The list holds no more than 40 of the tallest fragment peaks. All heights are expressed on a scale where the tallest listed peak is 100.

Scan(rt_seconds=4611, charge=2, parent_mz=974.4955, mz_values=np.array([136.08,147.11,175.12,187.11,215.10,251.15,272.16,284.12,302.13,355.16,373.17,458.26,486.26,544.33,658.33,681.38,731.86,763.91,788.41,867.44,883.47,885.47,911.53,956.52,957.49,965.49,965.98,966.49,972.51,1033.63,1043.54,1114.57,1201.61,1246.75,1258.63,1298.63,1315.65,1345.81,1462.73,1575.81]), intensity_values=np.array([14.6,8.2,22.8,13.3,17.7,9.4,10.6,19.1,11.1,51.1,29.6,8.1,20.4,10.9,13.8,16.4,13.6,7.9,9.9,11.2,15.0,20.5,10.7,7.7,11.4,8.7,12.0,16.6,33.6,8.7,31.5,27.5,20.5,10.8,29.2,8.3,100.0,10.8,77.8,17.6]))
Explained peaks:
| m/z | ion |
|---|---|
| 1315.65 | y13 |
| 1462.73 | y14 |
| 355.16 | b4-H2O |
| 972.51 | y8 |
| 1043.54 | y9 |
| 373.17 | b4 |
| 1258.63 | y12 |
| 1114.57 | y10 |
| 175.12 | y1 |
| 885.47 | y7 |
| 1201.61 | y11 |
| 486.26 | b5 |
| 284.12 | b3-H2O |
| 215.10 | b2 |
| 1575.81 | y15 |
| 966.49 | prec-NH3 2+ 13C |
| 681.38 | y5 |
| 658.33 | y13 2+ |
| 731.86 | y14 2+ |
| 187.11 | a2 |
| 965.98 | prec-NH3 2+ |
| 867.44 | y17 2+ |
| 302.13 | b3 |
| 544.33 | y4 |
| 272.16 | internal SAL |
| 788.41 | y15 2+ |
| 965.49 | prec-H2O 2+ |
| 1298.63 | y13-NH3 |
| 458.26 | a5 |
Peptide call: DVSALFGGSAASGFHQQLR
Certainty: high
Elemental formula: C85H130N26O27 | Matched intensity: 86% | Bond coverage: 14 of 18 | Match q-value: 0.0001 | Precursor neutral mass: 1946.976 Da | Residues whose order the peaks leave open: D1-V2, G13-F14, Q16-L18

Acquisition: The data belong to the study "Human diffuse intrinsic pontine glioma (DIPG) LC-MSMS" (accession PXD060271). Species: Homo sapiens. Recorded for this sample: material: cells; extract: anti-Flag immunoprecipitation. Proteins were proteolysed with trypsin. Tandem mass spectra were obtained on Q Exactive HF by means of HCD fragmentation.